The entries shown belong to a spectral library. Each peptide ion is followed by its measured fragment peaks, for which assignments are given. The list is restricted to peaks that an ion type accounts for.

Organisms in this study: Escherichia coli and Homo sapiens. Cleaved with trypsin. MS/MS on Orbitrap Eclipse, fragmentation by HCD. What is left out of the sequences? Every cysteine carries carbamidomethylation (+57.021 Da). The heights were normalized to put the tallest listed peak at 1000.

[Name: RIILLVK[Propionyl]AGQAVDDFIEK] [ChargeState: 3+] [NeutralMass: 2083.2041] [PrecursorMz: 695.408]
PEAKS
mz = 120.08 intensity = 375 label = imm(F)
mz = 129.10 intensity = 244 label = y1-H2O
mz = 147.11 intensity = 158 label = y1
mz = 171.11 intensity = 93 label = internal AV
mz = 185.16 intensity = 188 label = internal LV-CO
mz = 186.09 intensity = 208 label = internal GQ
mz = 199.18 intensity = 179 label = internal II-CO
mz = 213.16 intensity = 127 label = internal LV
mz = 227.17 intensity = 113 label = internal II
mz = 243.13 intensity = 100 label = internal IE
mz = 257.12 intensity = 209 label = internal AGQ
mz = 258.14 intensity = 145 label = y2-H2O
mz = 276.16 intensity = 205 label = y2
mz = 284.20 intensity = 102 label = internal VK[Propionyl]
mz = 313.19 intensity = 116 label = internal K[Propionyl]AG
mz = 389.24 intensity = 135 label = y3
mz = 441.25 intensity = 104 label = internal K[Propionyl]AGQ
mz = 446.82 intensity = 245 label = b7++
mz = 482.34 intensity = 166 label = b8++
mz = 496.36 intensity = 242 label = b4
mz = 536.31 intensity = 221 label = y4
mz = 581.45 intensity = 175 label = a5
mz = 609.44 intensity = 640 label = b5
mz = 610.40 intensity = 222 label = b11++
mz = 651.34 intensity = 224 label = y5
mz = 680.52 intensity = 245 label = a6
mz = 708.51 intensity = 1000 label = b6
mz = 766.36 intensity = 562 label = y6
mz = 865.43 intensity = 603 label = y7
mz = 892.63 intensity = 658 label = b7
mz = 935.68 intensity = 152 label = a8
mz = 936.47 intensity = 746 label = y8
mz = 963.67 intensity = 280 label = b8
mz = 1020.69 intensity = 252 label = b9
mz = 1047.50 intensity = 184 label = y9-NH3
mz = 1064.52 intensity = 129 label = y9
mz = 1104.53 intensity = 131 label = y10-NH3
mz = 1121.55 intensity = 647 label = y10
mz = 1148.75 intensity = 107 label = b10
mz = 1192.58 intensity = 559 label = y11
mz = 1376.70 intensity = 121 label = y12
Estimated confidence: high

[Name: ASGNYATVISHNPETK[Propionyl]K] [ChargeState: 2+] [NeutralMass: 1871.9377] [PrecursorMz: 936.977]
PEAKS
mz = 129.10 intensity = 74 label = y1-H2O
mz = 136.08 intensity = 104 label = imm(Y)
mz = 147.11 intensity = 89 label = y1
mz = 159.08 intensity = 114 label = b2
mz = 198.09 intensity = 98 label = b3-H2O
mz = 259.10 intensity = 145 label = internal SGN
mz = 286.18 intensity = 72 label = internal TK[Propionyl]
mz = 330.14 intensity = 229 label = b4
mz = 331.23 intensity = 340 label = y2
mz = 339.14 intensity = 93 label = internal SHN
mz = 422.17 intensity = 78 label = internal SGNY
mz = 432.28 intensity = 287 label = y3
mz = 452.23 intensity = 79 label = internal ISHN
mz = 465.21 intensity = 189 label = a5
mz = 475.19 intensity = 78 label = b5-H2O
mz = 476.18 intensity = 153 label = b5-NH3
mz = 493.20 intensity = 244 label = b5
mz = 547.22 intensity = 123 label = b6-NH3
mz = 564.24 intensity = 109 label = b6
mz = 640.37 intensity = 78 label = y5-H2O
mz = 647.28 intensity = 154 label = b7-H2O
mz = 658.38 intensity = 1000 label = y5
mz = 690.88 intensity = 94 label = y12++
mz = 746.35 intensity = 156 label = b8-H2O
mz = 764.36 intensity = 92 label = b8
mz = 772.42 intensity = 426 label = y6
mz = 857.94 intensity = 77 label = y15++
mz = 858.44 intensity = 92 label = y15++ isotope
mz = 909.48 intensity = 272 label = y7
mz = 927.97 intensity = 126 label = prec-H2O++
mz = 928.47 intensity = 182 label = prec-NH3++
mz = 996.51 intensity = 738 label = y8
mz = 1083.52 intensity = 69 label = b11-H2O
mz = 1092.57 intensity = 63 label = y9-NH3
mz = 1109.59 intensity = 718 label = y9
mz = 1208.66 intensity = 359 label = y10
mz = 1215.58 intensity = 195 label = b12
mz = 1292.69 intensity = 66 label = y11-NH3
mz = 1309.71 intensity = 493 label = y11
mz = 1363.73 intensity = 74 label = y12-NH3
mz = 1380.75 intensity = 388 label = y12
mz = 1542.72 intensity = 81 label = b15
Estimated confidence: high

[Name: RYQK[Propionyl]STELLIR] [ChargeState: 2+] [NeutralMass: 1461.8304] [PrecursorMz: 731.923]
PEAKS
mz = 102.05 intensity = 26 label = imm(E)
mz = 112.09 intensity = 45 label = imm(R-NH3)
mz = 136.08 intensity = 39 label = imm(Y)
mz = 157.11 intensity = 96 label = y1-H2O
mz = 158.09 intensity = 66 label = y1-NH3
mz = 175.12 intensity = 605 label = y1
mz = 189.09 intensity = 32 label = internal ST
mz = 199.18 intensity = 47 label = internal LL-CO
mz = 227.18 intensity = 38 label = internal LL
mz = 271.18 intensity = 147 label = y2-NH3
mz = 288.20 intensity = 53 label = y2
mz = 303.15 intensity = 33 label = b2-NH3
mz = 384.26 intensity = 60 label = y3-NH3
mz = 401.71 intensity = 26 label = b6-H2O++
mz = 466.24 intensity = 68 label = b7-H2O++
mz = 475.24 intensity = 38 label = b7++
mz = 514.37 intensity = 188 label = y4
mz = 531.78 intensity = 44 label = b8++
mz = 632.35 intensity = 50 label = b4
mz = 719.38 intensity = 41 label = b5
mz = 722.92 intensity = 100 label = prec-H2O++
mz = 723.41 intensity = 963 label = prec-NH3++
mz = 723.91 intensity = 1000 label = prec-NH3++ isotope
mz = 744.46 intensity = 37 label = y6
mz = 802.42 intensity = 26 label = b6-H2O
mz = 803.40 intensity = 70 label = b6-NH3
mz = 820.43 intensity = 40 label = b6
mz = 831.49 intensity = 77 label = y7
mz = 921.48 intensity = 57 label = a7
mz = 932.45 intensity = 81 label = b7-NH3
mz = 949.47 intensity = 370 label = b7
mz = 1015.61 intensity = 63 label = y8
mz = 1034.56 intensity = 34 label = a8
mz = 1045.53 intensity = 48 label = b8-NH3
mz = 1062.56 intensity = 230 label = b8
mz = 1126.65 intensity = 26 label = y9-NH3
mz = 1143.67 intensity = 61 label = y9
mz = 1147.64 intensity = 107 label = a9
mz = 1158.61 intensity = 50 label = b9-NH3
mz = 1175.64 intensity = 264 label = b9
mz = 1260.73 intensity = 132 label = a10
mz = 1288.72 intensity = 123 label = b10
mz = 1289.72 intensity = 141 label = b10 isotope
mz = 1306.73 intensity = 142 label = y10
Estimated confidence: high